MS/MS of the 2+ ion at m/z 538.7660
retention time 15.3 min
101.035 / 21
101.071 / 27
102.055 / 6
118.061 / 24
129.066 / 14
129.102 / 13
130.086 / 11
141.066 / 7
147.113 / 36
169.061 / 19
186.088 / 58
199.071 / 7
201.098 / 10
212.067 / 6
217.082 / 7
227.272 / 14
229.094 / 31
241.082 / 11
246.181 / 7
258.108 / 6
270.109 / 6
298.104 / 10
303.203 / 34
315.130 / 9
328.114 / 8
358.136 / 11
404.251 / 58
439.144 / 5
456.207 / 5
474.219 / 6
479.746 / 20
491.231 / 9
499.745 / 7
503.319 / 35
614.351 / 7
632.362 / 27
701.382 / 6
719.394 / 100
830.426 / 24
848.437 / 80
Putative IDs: {"[Carbamyl]-GQESEVTGVK": "85%"}
Mods: carbamylation on the N-terminus; Molecular formula: C43H73N13O19; Monoisotopic mass: 1075.5146 Da; Precursor error: +2.7 ppm; Intensity explained: 74%; Cleavages seen: 9 of 9; Precursor neutral mass: 1075.517 Da
Peak labels:
101.035 / 21 b1
101.071 / 27 imm Q
102.055 / 6 imm E
118.061 / 24 unassigned
129.066 / 14 unassigned
129.102 / 13 y1-H2O
130.086 / 11 y1-NH3
141.066 / 7 unassigned
147.113 / 36 y1
169.061 / 19 unassigned
186.088 / 58 unassigned
199.071 / 7 internal ES-H2O
201.098 / 10 a2
212.067 / 6 b2-NH3
217.082 / 7 internal ES
227.272 / 14 unassigned
229.094 / 31 b2
241.082 / 11 unassigned
246.181 / 7 y2
258.108 / 6 internal QE
270.109 / 6 unassigned
298.104 / 10 unassigned
303.203 / 34 y3
315.130 / 9 unassigned
328.114 / 8 unassigned
358.136 / 11 b3
404.251 / 58 y4
439.144 / 5 unassigned
456.207 / 5 unassigned
474.219 / 6 unassigned
479.746 / 20 y9-H2O²⁺
491.231 / 9 unassigned
499.745 / 7 unassigned
503.319 / 35 y5
614.351 / 7 y6-H2O
632.362 / 27 y6
701.382 / 6 y7-H2O
719.394 / 100 y7
830.426 / 24 y8-H2O
848.437 / 80 y8

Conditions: Digested with trypsin. The peptide ions were fragmented by HCD.